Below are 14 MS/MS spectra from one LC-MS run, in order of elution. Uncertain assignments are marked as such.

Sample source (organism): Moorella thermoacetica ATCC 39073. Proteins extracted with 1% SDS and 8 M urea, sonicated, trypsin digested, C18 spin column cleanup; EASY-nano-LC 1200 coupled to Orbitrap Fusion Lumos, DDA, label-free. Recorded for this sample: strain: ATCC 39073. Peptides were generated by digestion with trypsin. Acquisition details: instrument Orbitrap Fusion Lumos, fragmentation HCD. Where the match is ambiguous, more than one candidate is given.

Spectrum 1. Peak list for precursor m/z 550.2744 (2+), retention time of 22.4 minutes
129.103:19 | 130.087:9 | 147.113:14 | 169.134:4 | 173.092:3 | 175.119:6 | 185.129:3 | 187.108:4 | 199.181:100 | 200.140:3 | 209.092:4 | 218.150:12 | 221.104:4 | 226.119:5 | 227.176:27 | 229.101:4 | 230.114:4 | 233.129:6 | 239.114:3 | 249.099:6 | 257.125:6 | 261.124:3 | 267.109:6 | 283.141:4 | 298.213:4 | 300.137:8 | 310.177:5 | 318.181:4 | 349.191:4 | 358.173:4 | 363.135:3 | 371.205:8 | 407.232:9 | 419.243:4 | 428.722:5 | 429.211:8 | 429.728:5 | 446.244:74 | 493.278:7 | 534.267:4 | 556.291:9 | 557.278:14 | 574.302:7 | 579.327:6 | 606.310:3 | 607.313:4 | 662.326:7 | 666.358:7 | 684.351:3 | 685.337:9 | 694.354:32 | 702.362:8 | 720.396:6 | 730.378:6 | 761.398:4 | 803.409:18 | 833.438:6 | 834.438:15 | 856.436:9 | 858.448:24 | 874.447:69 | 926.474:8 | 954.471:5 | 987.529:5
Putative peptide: unknown

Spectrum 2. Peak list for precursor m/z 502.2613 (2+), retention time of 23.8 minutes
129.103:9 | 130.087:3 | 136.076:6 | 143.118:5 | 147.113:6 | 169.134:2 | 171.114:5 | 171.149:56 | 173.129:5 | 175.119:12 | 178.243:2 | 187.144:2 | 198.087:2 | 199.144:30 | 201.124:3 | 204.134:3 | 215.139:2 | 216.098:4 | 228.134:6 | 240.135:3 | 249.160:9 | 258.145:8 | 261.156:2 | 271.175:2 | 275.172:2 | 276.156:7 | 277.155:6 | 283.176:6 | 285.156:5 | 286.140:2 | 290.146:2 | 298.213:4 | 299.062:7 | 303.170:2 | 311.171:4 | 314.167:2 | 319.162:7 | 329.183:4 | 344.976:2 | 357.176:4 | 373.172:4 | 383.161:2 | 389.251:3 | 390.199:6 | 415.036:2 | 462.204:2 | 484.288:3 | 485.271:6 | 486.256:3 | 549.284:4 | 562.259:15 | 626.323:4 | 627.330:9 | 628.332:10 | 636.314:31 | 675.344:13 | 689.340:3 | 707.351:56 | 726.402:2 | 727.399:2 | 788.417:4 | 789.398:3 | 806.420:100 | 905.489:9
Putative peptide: GGTILGTNN(deam)R, 0.75
Assigned peaks: 175.119 y1, 290.146 y2, 562.259 y5, 675.344 y6, 216.098 b3, 329.183 b4, 198.087 b3-H2O, 311.171 b4-H2O

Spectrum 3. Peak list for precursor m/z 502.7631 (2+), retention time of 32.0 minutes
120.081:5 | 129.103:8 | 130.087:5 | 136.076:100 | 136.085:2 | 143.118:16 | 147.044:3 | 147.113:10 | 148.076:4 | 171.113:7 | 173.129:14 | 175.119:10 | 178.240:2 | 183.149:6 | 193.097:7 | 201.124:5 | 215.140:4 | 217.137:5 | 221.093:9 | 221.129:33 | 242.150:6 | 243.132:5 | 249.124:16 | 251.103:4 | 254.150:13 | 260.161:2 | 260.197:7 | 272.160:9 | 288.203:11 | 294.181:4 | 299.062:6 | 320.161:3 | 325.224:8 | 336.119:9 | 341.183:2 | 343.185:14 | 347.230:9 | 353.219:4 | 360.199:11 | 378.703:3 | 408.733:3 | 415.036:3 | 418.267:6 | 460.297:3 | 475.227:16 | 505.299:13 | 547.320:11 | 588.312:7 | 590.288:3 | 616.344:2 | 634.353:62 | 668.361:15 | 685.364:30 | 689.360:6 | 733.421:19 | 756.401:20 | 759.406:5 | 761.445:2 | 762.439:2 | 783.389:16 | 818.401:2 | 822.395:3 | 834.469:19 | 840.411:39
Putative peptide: TFAPIN(deam)GQR, 0.99
Share of listed intensity explained: 24%; Bond coverage: 6 of 8; Order not fixed by the main ion series: T1-F2, G7-Q8
Assigned peaks: 175.119 y1, 360.199 y3, 475.227 y4, 588.312 y5, 685.364 y6, 343.185 y6++, 756.401 y7, 378.703 y7++, 249.124 b2, 320.161 b3, 221.129 a2, 120.081 imm(F)

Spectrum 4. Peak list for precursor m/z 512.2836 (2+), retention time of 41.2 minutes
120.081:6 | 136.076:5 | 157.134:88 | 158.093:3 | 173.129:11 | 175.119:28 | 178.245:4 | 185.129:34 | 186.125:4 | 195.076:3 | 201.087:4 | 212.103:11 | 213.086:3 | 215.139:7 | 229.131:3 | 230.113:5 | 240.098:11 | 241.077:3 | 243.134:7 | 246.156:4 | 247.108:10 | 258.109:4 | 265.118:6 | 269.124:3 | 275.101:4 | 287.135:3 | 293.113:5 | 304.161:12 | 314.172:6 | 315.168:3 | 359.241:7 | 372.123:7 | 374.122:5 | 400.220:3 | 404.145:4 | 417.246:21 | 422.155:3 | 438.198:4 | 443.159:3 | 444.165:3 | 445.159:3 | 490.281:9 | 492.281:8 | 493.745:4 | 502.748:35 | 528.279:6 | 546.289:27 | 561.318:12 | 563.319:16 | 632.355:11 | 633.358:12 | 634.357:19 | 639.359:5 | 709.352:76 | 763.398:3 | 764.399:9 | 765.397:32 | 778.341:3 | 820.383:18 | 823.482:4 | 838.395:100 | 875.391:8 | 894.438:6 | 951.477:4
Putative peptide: unidentified

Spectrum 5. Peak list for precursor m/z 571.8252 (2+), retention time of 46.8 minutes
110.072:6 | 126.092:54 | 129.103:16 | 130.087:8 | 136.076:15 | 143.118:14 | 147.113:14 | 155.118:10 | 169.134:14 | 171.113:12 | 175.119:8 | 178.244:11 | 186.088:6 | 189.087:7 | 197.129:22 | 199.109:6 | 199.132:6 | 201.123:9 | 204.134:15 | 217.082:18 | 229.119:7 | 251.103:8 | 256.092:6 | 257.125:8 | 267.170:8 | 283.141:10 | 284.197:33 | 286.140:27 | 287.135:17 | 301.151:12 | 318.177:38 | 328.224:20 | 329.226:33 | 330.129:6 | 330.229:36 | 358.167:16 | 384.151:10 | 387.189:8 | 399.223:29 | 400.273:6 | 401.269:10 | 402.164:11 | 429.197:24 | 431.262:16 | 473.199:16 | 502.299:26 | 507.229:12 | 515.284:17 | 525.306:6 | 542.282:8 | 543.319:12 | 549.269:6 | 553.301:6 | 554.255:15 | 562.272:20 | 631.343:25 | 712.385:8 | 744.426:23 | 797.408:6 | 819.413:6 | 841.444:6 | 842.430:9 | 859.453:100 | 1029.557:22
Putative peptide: LK(ac)DLEAINGK, 0.90
Share of listed intensity explained: 55%; Bond coverage: 9 of 9; Order not fixed by the main ion series: none
Assigned peaks: 147.113 y1, 204.134 y2, 318.177 y3, 431.262 y4, 502.299 y5, 631.343 y6, 744.426 y7, 859.453 y8, 1029.557 y9, 515.284 y9++, 284.197 b2, 399.223 b3, 712.385 b6, 129.103 y1-H2O, 130.087 y1-NH3, 301.151 y3-NH3, 841.444 y8-H2O, 842.430 y8-NH3, 267.170 b2-NH3, 201.123 DL-CO internal, 229.119 DL internal, 286.140 K(ac)D internal, 429.197 DLEA internal, 126.092 imm(K(ac)-NH3), 143.118 imm(K(ac))

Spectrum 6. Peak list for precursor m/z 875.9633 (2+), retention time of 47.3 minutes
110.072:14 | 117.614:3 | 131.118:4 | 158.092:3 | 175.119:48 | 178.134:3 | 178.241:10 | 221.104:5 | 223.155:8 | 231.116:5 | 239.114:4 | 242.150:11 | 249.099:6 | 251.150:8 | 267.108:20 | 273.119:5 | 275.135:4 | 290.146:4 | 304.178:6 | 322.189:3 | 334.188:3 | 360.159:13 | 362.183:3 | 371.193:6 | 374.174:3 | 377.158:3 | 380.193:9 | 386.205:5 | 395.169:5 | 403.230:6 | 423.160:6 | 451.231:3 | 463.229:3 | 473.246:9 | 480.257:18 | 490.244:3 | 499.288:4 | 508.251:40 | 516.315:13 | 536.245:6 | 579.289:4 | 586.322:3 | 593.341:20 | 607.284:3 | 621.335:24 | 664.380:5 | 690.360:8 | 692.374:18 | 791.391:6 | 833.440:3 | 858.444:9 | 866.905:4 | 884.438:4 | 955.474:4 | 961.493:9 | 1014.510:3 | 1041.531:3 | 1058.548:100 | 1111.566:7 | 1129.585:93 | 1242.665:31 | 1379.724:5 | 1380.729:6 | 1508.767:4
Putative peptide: LQEHIAPGITTGELDR isolated at M+1, 0.70 or IQEHIAPGITTGELDR isolated at M+1, 0.25
Assigned peaks, taking the likeliest candidate: 175.119 y1, 290.146 y2, 403.230 y3, 791.391 y7, 961.493 y9, 1058.548 y10, 1129.585 y11, 1242.665 y12, 1379.724 y13, 1508.767 y14, 242.150 b2, 371.193 b3, 508.251 b4, 621.335 b5, 692.374 b6, 158.092 y1-NH3, 273.119 y2-NH3, 386.205 y3-NH3, 1111.566 y11-H2O, 490.244 b4-H2O, 480.257 a4, 593.341 a5, 664.380 a6, 223.155 HI-CO internal, 239.114 EH-CO internal, 249.099 EH-H2O internal, 251.150 HI internal, 267.108 EH internal, 322.189 HIA internal, 362.183 EHI-H2O internal, 377.158 QEH-H2O internal, 380.193 EHI internal, 395.169 QEH internal, 451.231 EHIA internal, 110.072 imm(H), 1380.729 y13 isotope

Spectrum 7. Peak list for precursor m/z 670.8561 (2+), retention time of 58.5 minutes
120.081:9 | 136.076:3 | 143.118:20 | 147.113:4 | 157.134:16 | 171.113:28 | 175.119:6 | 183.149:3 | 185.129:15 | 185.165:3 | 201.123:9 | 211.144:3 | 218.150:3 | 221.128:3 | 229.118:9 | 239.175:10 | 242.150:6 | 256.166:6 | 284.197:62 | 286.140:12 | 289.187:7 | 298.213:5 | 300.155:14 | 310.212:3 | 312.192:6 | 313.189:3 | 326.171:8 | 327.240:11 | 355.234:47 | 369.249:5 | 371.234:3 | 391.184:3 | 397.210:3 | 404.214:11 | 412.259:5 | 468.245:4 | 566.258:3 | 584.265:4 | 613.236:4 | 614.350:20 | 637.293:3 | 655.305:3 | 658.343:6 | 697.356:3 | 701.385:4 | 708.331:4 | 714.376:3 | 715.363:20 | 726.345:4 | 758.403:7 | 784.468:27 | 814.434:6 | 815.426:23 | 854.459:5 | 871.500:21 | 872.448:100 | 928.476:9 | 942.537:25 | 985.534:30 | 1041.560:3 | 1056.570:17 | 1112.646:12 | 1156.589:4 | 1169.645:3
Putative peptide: ALDLNVGPAVQ(deam)DK, 0.85
Share of listed intensity explained: 14%; Bond coverage: 8 of 12; Order not fixed by the main ion series: A1-L2, P8-V10, Q11-D12
Assigned peaks: 147.113 y1, 391.184 y3, 658.343 y6, 715.363 y7, 814.434 y8, 928.476 y9, 1041.560 y10, 1156.589 y11, 185.129 b2, 300.155 b3, 697.356 y7-H2O, 157.134 a2

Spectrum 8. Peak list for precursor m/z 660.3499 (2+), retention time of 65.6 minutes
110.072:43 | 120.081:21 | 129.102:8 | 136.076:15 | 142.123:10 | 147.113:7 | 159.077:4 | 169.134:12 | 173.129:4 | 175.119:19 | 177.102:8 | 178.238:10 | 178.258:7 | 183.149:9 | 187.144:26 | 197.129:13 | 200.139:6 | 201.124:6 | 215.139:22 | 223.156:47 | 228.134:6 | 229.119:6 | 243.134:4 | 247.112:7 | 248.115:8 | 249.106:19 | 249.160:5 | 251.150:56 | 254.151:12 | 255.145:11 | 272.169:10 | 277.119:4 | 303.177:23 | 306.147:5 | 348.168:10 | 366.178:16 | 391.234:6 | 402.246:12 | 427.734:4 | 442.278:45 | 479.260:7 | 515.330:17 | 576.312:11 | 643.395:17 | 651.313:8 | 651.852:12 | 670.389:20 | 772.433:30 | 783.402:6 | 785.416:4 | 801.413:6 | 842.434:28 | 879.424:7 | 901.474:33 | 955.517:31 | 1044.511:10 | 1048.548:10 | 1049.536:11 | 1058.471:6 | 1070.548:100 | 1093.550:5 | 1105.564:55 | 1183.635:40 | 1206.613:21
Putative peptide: ITGFEEQLVGAR, 0.99
Share of listed intensity explained: 32%; Bond coverage: 10 of 11; Order not fixed by the main ion series: G10-A11
Assigned peaks: 175.119 y1, 303.177 y3, 402.246 y4, 515.330 y5, 643.395 y6, 772.433 y7, 901.474 y8, 1048.548 y9, 1105.564 y10, 1206.613 y11, 215.139 b2, 197.129 b2-H2O, 254.151 b3-H2O, 187.144 a2, 228.134 VGA internal, 306.147 TGF internal, 120.081 imm(F)

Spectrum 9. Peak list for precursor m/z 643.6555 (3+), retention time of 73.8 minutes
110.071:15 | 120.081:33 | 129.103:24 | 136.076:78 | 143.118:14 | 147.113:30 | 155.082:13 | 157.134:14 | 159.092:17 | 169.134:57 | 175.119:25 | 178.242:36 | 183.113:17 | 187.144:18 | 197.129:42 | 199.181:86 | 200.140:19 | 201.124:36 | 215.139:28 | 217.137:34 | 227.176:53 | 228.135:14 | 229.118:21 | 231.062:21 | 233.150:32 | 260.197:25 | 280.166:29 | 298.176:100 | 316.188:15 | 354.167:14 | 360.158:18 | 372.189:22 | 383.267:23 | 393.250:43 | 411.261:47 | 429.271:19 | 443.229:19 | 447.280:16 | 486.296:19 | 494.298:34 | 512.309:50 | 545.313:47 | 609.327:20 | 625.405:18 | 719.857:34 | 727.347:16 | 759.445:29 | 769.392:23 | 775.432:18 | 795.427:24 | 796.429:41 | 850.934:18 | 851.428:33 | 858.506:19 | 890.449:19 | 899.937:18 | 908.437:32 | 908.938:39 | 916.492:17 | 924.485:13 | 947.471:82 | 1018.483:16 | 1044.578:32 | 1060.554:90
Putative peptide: IDYVAISDADTLKPLEK plus a calcium ion in place of two protons (+37.947 Da), site not determined, 0.40
Assigned peaks: 147.113 y1, 486.296 y4, 719.857 y13++, 769.392 y14++, 908.437 y16++, 229.118 b2, 129.103 y1-H2O, 201.124 a2, 136.076 imm(Y), 908.938 y16++ isotope

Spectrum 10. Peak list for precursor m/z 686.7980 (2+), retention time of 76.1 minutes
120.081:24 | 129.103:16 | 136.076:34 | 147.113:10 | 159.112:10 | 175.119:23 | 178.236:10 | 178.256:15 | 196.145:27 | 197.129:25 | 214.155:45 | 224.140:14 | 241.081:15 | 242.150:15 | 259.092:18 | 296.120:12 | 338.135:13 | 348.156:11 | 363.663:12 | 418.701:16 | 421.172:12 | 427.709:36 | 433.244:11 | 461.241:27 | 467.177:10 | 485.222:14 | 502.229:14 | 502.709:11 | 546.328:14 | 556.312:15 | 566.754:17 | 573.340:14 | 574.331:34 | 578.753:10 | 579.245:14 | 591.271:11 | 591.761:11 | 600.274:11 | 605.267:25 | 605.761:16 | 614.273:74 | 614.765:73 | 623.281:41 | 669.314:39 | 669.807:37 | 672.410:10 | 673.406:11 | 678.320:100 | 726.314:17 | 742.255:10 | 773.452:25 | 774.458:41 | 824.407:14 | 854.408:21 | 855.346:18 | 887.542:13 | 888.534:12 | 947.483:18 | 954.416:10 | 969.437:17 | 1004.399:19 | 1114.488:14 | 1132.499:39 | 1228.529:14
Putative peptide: VGMMVLAGEGESNG and a sodium ion in place of a proton (+21.982 Da), position not fixed by the fragments, 0.40
Assigned peaks: 742.255 y8, 855.346 y9, 954.416 y10, 129.103 a2

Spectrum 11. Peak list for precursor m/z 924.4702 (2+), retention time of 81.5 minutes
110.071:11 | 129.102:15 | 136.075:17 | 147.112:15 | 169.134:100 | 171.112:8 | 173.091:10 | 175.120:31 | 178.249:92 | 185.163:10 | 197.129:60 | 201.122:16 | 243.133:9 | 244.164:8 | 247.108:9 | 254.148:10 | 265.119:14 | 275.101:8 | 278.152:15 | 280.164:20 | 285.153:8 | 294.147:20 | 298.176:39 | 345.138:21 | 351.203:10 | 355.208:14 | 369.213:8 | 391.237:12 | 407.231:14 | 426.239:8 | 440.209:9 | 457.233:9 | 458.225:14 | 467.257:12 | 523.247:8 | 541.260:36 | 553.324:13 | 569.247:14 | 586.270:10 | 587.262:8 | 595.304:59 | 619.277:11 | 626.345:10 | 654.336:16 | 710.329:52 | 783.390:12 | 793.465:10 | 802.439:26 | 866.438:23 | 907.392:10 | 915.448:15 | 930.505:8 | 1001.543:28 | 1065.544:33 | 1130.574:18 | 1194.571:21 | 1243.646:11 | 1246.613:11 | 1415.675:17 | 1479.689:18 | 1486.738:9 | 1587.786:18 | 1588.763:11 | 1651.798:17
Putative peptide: PVTAGDLEAQGSM(ox)ALLMK, 0.50 or PVTAGDLEAQGSMALLM(ox)K, 0.45
Assigned peaks, taking the likeliest candidate: 147.112 y1, 278.152 y2, 391.237 y3, 866.438 y8, 1065.544 y10, 1194.571 y11, 1479.689 y14, 1651.798 y16, 197.129 b2, 298.176 b3, 369.213 b4, 426.239 b5, 541.260 b6, 654.336 b7, 783.390 b8, 129.102 y1-H2O, 930.505 y9-CH4SO, 1001.543 y10-CH4SO, 280.164 b3-H2O, 351.203 b4-H2O, 523.247 b6-H2O, 169.134 a2, 626.345 a7, 915.448 precursor-H2O++, 345.138 TAGD internal

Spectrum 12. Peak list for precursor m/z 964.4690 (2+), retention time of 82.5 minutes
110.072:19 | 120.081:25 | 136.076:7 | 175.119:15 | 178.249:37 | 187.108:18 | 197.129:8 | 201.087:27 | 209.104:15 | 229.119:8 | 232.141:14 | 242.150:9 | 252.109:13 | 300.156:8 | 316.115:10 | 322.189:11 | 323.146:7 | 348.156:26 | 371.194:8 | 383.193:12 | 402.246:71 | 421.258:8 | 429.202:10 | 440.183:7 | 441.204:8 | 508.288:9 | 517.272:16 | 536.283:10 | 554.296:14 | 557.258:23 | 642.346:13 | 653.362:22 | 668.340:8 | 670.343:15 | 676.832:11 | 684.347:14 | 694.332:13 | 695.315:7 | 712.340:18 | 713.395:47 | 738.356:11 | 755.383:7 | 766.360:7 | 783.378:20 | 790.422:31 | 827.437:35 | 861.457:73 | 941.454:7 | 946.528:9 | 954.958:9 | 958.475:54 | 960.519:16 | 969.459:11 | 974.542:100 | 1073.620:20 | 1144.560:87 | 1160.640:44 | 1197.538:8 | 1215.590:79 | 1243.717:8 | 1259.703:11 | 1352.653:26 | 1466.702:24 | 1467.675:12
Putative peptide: EAFLNHAWMNPVDAVGR isolated at M+1, 0.99
Share of listed intensity explained: 55%; Bond coverage: 13 of 16; Source protein: Trimethylamine-N-oxide reductase (Cytochrome c) (Moth_1389, Q2RIN7); Order not fixed by the main ion series: E1-A2, P11-V12, A14-V15
Assigned peaks: 175.119 y1, 232.141 y2, 402.246 y4, 517.272 y5, 713.395 y7, 827.437 y8, 958.475 y9, 1144.560 y10, 1215.590 y11, 1352.653 y12, 676.832 y12++, 1466.702 y13, 201.087 b2, 348.156 b3, 712.340 b6, 783.378 b7, 969.459 b8, 941.454 y9-NH3, 694.332 b6-H2O, 695.315 b6-NH3, 766.360 b7-NH3, 684.347 a6, 755.383 a7, 954.958 precursor-H2O++, 197.129 PV internal, 209.104 HA internal, 252.109 NH internal, 323.146 NHA internal, 383.193 PVDA internal, 110.072 imm(H), 120.081 imm(F)

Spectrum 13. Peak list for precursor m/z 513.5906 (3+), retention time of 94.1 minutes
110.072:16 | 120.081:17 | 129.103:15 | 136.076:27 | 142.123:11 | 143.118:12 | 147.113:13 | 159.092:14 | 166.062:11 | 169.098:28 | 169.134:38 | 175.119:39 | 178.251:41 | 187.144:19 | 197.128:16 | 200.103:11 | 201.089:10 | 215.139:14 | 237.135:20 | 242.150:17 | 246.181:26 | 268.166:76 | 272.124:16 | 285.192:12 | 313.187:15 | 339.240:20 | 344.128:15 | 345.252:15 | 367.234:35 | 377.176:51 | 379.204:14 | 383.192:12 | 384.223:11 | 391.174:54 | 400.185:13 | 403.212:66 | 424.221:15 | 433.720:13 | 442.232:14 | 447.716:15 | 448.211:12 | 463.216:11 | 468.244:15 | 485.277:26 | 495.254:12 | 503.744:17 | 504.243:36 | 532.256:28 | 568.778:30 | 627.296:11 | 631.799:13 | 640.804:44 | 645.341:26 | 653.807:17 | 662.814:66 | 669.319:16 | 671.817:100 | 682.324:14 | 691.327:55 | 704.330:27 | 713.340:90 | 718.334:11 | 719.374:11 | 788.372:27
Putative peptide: LTATLNELLEPMR + a calcium ion in place of two protons (+37.947 Da) (site open), 0.90
Source protein: Tryptophan--tRNA ligase (trpS, Q2RH70)
Assigned peaks: 175.119 y1, 403.212 y3, 532.256 y4, 645.341 y5, 627.296 y10++, 662.814 y11++, 713.340 y12++, 215.139 b2, 653.807 y11-H2O++, 704.330 y12-H2O++, 197.128 b2-H2O, 268.166 b3-H2O, 187.144 a2

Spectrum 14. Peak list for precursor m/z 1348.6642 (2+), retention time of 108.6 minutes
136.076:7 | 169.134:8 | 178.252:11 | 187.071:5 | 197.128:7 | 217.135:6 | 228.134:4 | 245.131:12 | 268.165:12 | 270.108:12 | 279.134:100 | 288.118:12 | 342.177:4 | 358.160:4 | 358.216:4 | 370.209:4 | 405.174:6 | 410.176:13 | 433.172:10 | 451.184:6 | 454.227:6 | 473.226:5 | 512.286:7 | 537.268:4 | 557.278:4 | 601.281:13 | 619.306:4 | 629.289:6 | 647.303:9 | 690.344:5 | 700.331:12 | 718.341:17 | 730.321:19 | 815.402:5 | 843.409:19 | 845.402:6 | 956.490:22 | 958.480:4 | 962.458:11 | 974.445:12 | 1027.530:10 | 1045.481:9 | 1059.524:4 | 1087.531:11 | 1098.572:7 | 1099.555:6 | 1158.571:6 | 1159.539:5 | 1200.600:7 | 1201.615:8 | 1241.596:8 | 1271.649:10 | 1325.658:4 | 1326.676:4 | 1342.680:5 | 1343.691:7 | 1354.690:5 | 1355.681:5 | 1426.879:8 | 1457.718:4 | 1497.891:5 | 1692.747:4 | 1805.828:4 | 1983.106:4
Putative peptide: GETYPVAPFPPFMQELIAAGGLMPY, 0.90
Share of listed intensity explained: 50%; Bond coverage: 10 of 24; Order not fixed by the main ion series: G1-E2, P5-V6, P11-L22, P24-Y25
Assigned peaks: 279.134 y2, 410.176 y3, 187.071 b2, 288.118 b3, 451.184 b4, 647.303 b6, 718.341 b7, 815.402 b8, 962.458 b9, 1059.524 b10, 270.108 b3-H2O, 433.172 b4-H2O, 629.289 b6-H2O, 700.331 b7-H2O, 619.306 a6, 690.344 a7, 228.134 GGL internal, 268.165 PVA internal, 512.286 PVAPF internal, 601.281 PPFMQ internal, 730.321 PPFMQE internal, 136.076 imm(Y)